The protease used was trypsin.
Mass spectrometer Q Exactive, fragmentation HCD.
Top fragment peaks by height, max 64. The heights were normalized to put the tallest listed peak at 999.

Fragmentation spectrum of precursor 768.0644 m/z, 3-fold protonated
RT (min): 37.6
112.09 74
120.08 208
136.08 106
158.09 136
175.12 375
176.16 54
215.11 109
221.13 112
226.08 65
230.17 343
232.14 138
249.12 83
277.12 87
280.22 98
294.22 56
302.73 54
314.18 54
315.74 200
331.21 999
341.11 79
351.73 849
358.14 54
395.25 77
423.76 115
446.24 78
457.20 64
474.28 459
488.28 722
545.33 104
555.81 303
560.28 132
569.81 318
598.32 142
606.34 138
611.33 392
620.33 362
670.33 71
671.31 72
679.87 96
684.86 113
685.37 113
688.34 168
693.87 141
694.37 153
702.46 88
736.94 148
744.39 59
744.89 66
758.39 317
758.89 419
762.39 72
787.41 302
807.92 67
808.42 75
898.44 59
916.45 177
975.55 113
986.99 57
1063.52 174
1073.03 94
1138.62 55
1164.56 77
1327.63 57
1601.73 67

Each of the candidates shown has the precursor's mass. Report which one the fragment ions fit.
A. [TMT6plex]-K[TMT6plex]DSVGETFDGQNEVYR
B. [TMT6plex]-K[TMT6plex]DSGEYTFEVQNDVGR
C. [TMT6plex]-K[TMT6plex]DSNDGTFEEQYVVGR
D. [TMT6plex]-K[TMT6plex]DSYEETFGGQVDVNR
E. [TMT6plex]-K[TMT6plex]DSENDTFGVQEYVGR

[TMT6plex]-K[TMT6plex]DSGEYTFEVQNDVGR, labeled B. The counts of b and y ions that match are 5 for A, 24 for B, 7 for C, 7 for D and 7 for E.

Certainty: almost certain, 99%
Interpreted peaks:
Imm-R-NH3	112.09
Imm-F	120.08
Imm-Y	136.08
y(1)-NH3	158.09
y(1)	175.12
y(2)-NH3	215.11
internal-TF-CO	221.13
tag ion	230.17
y(2)	232.14
internal-TF	249.12
internal-FE	277.12
b(1)(2+)	294.22
y(3)-NH3	314.18
y(3)	331.21
b(2)(2+)	351.73
internal-QND	358.14
b(3)(2+)	395.25
b(4)(2+)	423.76
y(4)	446.24
internal-VQND	457.20
b(5)(2+)	488.28
y(5)	560.28
b(6)(2+)	569.81
b(7)-H2O(2+)	611.33
b(7)(2+)	620.33
y(6)-H2O	670.33
y(6)-NH3	671.31
b(8)-H2O(2+)	684.86
b(8)-H2O(2+) 13C	685.37
y(6)	688.34
b(8)(2+)	693.87
b(8)(2+) 13C	694.37
b(2)	702.46
b(9)(2+)	758.39
b(9)(2+) 13C	758.89
precursor-NH3(3+)	762.39
y(7)	787.41
b(10)(2+)	807.92
b(10)(2+) 13C	808.42
y(8)-H2O	898.44
y(8)	916.45
b(5)	975.55
y(9)	1063.52
b(6)	1138.62
y(10)	1164.56
y(11)	1327.63